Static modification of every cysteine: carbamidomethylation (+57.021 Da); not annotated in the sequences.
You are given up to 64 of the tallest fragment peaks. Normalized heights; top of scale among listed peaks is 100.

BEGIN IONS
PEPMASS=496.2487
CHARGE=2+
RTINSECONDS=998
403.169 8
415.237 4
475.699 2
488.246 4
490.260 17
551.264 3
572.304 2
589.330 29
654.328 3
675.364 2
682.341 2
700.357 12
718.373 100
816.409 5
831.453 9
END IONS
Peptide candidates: {"CIEVSVER": "99%"}
Mods: only the fixed ones
Calculated monoisotopic mass: 990.4804 Da
Share of listed intensity explained: 87%
Backbone bonds with an ion: 4 of 7
Measured neutral mass: 990.483 Da
Stretches of unproven order: S5-R8
Fragment assignments:
| m/z | ion |
|---|---|
| 403.169 | b3 |
| 490.260 | y4 |
| 572.304 | y5-NH3 |
| 589.330 | y5 |
| 700.357 | y6-H2O |
| 718.373 | y6 |
| 831.453 | y7 |

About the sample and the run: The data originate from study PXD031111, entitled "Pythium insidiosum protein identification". The sample was taken from Pythium sp. PV So7. Conditions of this sample: strain: Pi-S; material: cell-free culture filtrate; medium: Sabouraud dextrose broth; time: 7 days; treatment: 25 °C (ambient temperature). Enzymatic digestion was performed using trypsin. Spectra from Bruker Daltonics micrOTOF series.